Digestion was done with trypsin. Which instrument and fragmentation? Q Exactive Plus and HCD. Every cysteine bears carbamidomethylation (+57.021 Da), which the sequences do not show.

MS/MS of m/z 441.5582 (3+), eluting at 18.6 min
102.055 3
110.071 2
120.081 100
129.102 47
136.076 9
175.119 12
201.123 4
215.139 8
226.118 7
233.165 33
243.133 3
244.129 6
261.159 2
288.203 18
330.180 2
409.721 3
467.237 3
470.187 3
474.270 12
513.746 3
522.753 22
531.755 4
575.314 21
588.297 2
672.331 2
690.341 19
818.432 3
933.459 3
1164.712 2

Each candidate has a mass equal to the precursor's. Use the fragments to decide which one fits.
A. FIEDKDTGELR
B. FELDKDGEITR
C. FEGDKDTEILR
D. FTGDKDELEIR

(A)
Tally of matched b and y ions: 12 for A, 8 for B, 3 for C and 3 for D.

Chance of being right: 99%
Fragment matches: 102.055 imm(E), 120.081 imm(F), 175.119 y1, 215.139 int(IE-CO), 233.165 a2, 243.133 int(IE), 244.129 int(DK), 261.159 b2, 288.203 y2, 409.721 y7^2, 467.237 y8^2, 474.270 y4, 522.753 y9-H2O^2, 531.755 y9^2, 575.314 y5, 588.297 y10^2, 672.331 y6-H2O, 690.341 y6, 818.432 y7, 933.459 y8